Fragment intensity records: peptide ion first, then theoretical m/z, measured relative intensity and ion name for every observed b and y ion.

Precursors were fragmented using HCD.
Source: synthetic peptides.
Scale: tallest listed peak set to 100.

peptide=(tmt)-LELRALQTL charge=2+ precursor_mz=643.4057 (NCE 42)
132.102/28 "y1"
233.150/40 "y2"
343.254/49 "b1"
361.208/6 "y3"
371.245/63 "b4^2+"
406.763/16 "b5^2+"
463.305/16 "b6^2+"
472.297/100 "b2"
527.335/49 "b7^2+"
545.329/1 "y5"
577.858/19 "b8^2+"
585.381/45 "b3"
701.430/27 "y6"
741.482/7 "b4"
812.519/3 "b5"
814.515/67 "y7"
925.603/10 "b6"
943.557/33 "y8"
1053.662/4 "b7"

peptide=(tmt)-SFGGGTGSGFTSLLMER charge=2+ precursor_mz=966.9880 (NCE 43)
175.119/100 "y1"
304.162/11 "y2"
317.202/84 "b1"
435.202/17 "y3"
464.271/25 "b2"
521.292/25 "b3"
548.286/20 "y4"
578.314/20 "b4"
635.335/25 "b5"
661.370/13 "y5"
736.383/23 "b6"
748.402/15 "y6"
793.404/22 "b7"
849.450/9 "y7"
880.436/20 "b8"
937.458/55 "b9"
996.518/3 "y8"
1053.540/9 "y9"
1084.526/13 "b10"
1140.572/4 "y10"
1185.574/9 "b11"
1197.593/10 "y11"
1272.606/7 "b12"
1298.641/4 "y12"
1355.662/4 "y13"
1385.690/5 "b13"
1412.684/6 "y14"
1469.705/8 "y15"
1616.774/4 "y16"

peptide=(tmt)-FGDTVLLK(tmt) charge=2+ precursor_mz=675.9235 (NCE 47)
376.276/67 "y1"
377.239/25 "b1"
434.260/12 "b2"
489.360/39 "y2"
549.287/100 "b3"
602.444/19 "y3"
650.335/56 "b4"
701.512/6 "y4"
749.403/34 "b5"
802.560/6 "y5"
862.487/18 "b6"
974.608/2 "y7"
975.571/3 "b7"

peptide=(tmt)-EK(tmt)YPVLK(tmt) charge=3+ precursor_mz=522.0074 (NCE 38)
343.244/8 "y4^2+"
358.739/45 "b2^2+"
359.213/14 "b1"
376.276/47 "y1"
440.271/100 "b3^2+"
488.797/20 "b4^2+"
489.360/65 "y2"
538.331/63 "b5^2+"
588.428/18 "y3"
594.873/27 "b6^2+"
603.405/25 "y6^2+"
685.481/83 "y4"
716.471/7 "b2"
848.544/14 "y5"
879.534/8 "b3"
1075.655/5 "b5"

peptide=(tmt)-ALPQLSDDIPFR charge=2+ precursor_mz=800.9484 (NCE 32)
175.119/14 "y1"
301.207/58 "b1"
414.291/94 "b2"
419.240/23 "y3"
511.344/1 "b3"
532.324/100 "y4"
594.306/4 "y10^2+"
639.403/9 "b4"
647.351/26 "y5"
650.848/2 "y11^2+"
752.487/7 "b5"
762.378/2 "y6"
839.519/2 "b6"
849.410/5 "y7"
954.546/13 "b7"
962.494/3 "y8"
1069.573/40 "b8"
1090.553/2 "y9"
1182.657/9 "b9"
1187.605/39 "y10"
1300.690/7 "y11"
1426.778/2 "b11"